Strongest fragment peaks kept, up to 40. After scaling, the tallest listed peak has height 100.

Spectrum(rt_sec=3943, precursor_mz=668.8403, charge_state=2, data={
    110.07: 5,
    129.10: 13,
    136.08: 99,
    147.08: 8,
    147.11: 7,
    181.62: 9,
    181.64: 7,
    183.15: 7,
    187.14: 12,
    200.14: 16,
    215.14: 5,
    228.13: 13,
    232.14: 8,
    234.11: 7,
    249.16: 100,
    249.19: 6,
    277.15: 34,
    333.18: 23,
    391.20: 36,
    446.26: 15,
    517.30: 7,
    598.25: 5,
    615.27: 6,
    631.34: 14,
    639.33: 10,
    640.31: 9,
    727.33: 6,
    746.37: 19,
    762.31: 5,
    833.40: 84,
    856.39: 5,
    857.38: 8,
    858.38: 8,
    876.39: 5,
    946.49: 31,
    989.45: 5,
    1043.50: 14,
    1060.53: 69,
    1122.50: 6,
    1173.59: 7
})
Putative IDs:
#1 YLNLSDNALGEK (99%)
Mods: none
Calculated monoisotopic mass: 1335.6670 Da
Precursor mass error: -0.7 ppm
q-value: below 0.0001
Observed mass: 1335.666 Da
Stretches of unproven order: Y1-L2, G10-E11
Peaks accounted for:
m/z 249.16: a2+
m/z 136.08: Imm-Y
m/z 833.40: y8+
m/z 1060.53: y10+
m/z 391.20: b3+
m/z 277.15: b2+
m/z 946.49: y9+
m/z 333.18: y3+
m/z 746.37: y7+
m/z 200.14: internal-LN-CO
m/z 446.26: y4+
m/z 631.34: y6+
m/z 228.13: internal-LN
m/z 129.10: y1-H2O+
m/z 147.11: y1+
m/z 517.30: y5+

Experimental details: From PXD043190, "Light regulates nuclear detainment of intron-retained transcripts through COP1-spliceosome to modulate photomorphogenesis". Sample species: Arabidopsis thaliana. Conditions of this sample: genotype: DCS1 overexpression (YFP tag); treatment: immunoprecipitation bait DCS1 (YFP tag). The protein sample was treated with trypsin for digestion. Instrument used: Orbitrap Fusion. Fragmentation used: HCD.